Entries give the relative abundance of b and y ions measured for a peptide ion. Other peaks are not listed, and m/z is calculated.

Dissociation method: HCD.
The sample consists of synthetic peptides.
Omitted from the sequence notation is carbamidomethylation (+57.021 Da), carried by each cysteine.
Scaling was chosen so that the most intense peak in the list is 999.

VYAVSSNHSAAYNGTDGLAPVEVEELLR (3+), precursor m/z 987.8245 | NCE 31
1083.604 999 "y9"
1154.642 333 "y10"
1087.517 249 "b11"
542.306 243 "y9++"
887.483 176 "y7"
1250.580 114 "b12"
758.441 96 "y6"
175.119 93 "y1"
1324.747 76 "y12"
986.552 74 "y8"
659.372 71 "y5"
577.824 64 "y10++"
1364.623 58 "b13"
1016.480 51 "b10"
847.874 48 "b17++"
1439.774 45 "y13"
530.330 45 "y4"
1267.726 43 "y11"
401.287 43 "y3"
858.410 39 "b8"
945.442 34 "b9"
520.277 33 "b5"
711.326 29 "b14++"
334.176 27 "b3"
288.203 26 "y2"
1421.644 24 "b14"
1694.740 23 "b17"
263.139 22 "b2"
1878.862 20 "b19"
761.850 17 "b15++"
473.225 12 "b9++"

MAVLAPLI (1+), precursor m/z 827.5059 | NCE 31
342.239 999 "y3"
302.153 557 "b3"
203.085 267 "b2"
415.237 219 "b4"
413.276 190 "y4"
245.186 140 "y2"
486.274 124 "b5"
583.327 67 "b6"
696.411 15 "b7"

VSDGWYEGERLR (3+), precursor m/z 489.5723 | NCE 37
583.291 999 "y9++"
684.321 541 "y11++"
640.805 256 "y10++"
175.119 226 "y1"
461.741 184 "y7++"
315.688 178 "y5++"
554.780 120 "y8++"
187.108 99 "b2"
922.474 90 "y7"
630.368 84 "y5"
288.203 71 "y2"
759.411 69 "y6"
444.304 62 "y3"
222.656 53 "y3++"
380.209 37 "y6++"
1165.575 26 "y9"

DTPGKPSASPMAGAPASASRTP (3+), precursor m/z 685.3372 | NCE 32
786.410 999 "y8"
393.709 535 "y8++"
618.321 294 "y6"
689.358 216 "y7"
914.469 145 "y10"
217.082 110 "b2"
116.071 81 "y1"
531.289 76 "y5"
841.396 74 "b19++"
841.405 74 "b9"
460.251 61 "y4"
469.733 58 "b10++"
985.506 52 "y11"
1268.594 46 "b14"
599.282 45 "b13++"
607.303 43 "y13++"
857.448 41 "y9"
919.447 38 "b20++"
919.465 38 "y20++"
570.771 28 "b12++"
754.373 26 "b8"
1069.498 25 "b11"
535.253 19 "b11++"
217.118 18 "y2"
429.227 15 "y9++"
499.251 14 "b5"
683.327 14 "b15++"
634.801 14 "b14++"
373.219 13 "y3"
1116.547 13 "y12"
421.206 12 "b9++"
1197.557 11 "b13"
345.182 10 "y7++"

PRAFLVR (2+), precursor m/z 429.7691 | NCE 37
175.119 999 "y1"
605.377 756 "y5"
585.351 639 "b5"
472.267 415 "b4"
254.161 258 "b2"
534.340 237 "y4"
684.419 153 "b6"
381.243 112 "y6++"
387.271 95 "y3"
274.187 66 "y2"
236.637 35 "b4++"
293.179 28 "b5++"

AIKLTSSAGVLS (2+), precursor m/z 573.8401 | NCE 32
829.478 999 "b9"
219.134 736 "y2"
928.546 695 "b10"
106.050 146 "y1"
426.307 122 "b4"
527.355 94 "b5"
185.128 69 "b2"
962.552 62 "y10"
415.243 59 "b9++"
701.419 54 "b7"
772.456 54 "b8"
614.387 45 "b6"
620.325 34 "y7"
464.777 34 "b10++"